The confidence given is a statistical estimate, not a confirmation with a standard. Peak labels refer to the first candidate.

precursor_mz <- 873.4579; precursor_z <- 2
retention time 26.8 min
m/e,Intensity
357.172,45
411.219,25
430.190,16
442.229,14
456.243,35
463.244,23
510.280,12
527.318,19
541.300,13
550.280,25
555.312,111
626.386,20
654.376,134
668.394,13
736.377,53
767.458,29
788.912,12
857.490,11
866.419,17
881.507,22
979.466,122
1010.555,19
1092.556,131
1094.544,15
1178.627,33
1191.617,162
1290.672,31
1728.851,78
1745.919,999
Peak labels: 463.244 (y4) | 550.280 (y5) | 736.377 (y7) | 979.466 (y9) | 1092.556 (y10) | 1191.617 (y11) | 1290.672 (y12) | 357.172 (b4) | 456.243 (b5) | 555.312 (b6) | 654.376 (b7) | 767.458 (b8) | 881.507 (b9) | 1010.555 (b10) | 1178.627 (b12-H2O) | 527.318 (a6) | 626.386 (a7) | 1745.919 (precursor) | 430.190 (NESV internal)
Best hit: LGGEVVVINESVSSTQK
Estimated probability: 99%
Close rivals: n/a
Calculated monoisotopic mass: 1744.9207 Da | Mass error: -11.1 ppm | Cleavages seen: 9 of 16 | Source protein: Pyrimidine-specific carbamoyl phosphate synthase-aspartate carbamoyl transferase (PDIGIT_LOCUS124, A0A9W4XFX6) | Residues: 1604-1620

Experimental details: Taxonomy: Periconia digitata. Conditions of this sample: strain: Y3 (CNCM I-4278); material: mycelium. Digestion protease: trypsin. Acquisition was done on timsTOF Pro.